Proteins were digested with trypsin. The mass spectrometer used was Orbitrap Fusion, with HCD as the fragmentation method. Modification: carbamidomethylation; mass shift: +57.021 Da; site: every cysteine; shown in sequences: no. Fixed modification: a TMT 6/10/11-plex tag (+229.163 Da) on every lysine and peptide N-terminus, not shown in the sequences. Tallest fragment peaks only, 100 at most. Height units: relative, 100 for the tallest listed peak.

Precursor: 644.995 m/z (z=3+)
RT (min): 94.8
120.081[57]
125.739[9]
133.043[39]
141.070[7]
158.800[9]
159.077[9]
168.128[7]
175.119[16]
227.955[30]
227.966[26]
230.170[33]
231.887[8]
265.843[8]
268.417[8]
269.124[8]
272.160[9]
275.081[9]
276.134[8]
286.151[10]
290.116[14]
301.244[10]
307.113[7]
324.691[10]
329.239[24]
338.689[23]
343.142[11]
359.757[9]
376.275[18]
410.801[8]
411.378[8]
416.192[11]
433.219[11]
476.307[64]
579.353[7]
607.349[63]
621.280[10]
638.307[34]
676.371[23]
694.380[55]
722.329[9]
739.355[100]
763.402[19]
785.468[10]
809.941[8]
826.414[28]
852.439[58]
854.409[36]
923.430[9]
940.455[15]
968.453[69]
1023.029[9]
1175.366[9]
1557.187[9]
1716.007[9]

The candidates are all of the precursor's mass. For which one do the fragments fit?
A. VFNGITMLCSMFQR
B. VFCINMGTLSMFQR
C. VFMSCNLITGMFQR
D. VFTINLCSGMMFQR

Which one? C, VFMSCNLITGMFQR.

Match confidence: 0.99
Annotation:
imm. F: 120.081
imm. C(cam): 133.043
int. TG: 159.077
y1: 175.119
cleaved tag: 230.170
int. ITG: 272.160
int. CN: 275.081
int. FQ: 276.134
y2-NH3: 286.151
int. TGM: 290.116
a1: 301.244
b1: 329.239
y3-NH3: 433.219
b2: 476.307
a3: 579.353
b3: 607.349
y5-NH3: 621.280
y5: 638.307
b4-H2O: 676.371
b4: 694.380
y6-NH3: 722.329
y6: 739.355
a5: 826.414
y7: 852.439
b5: 854.409
a6: 940.455
b6: 968.453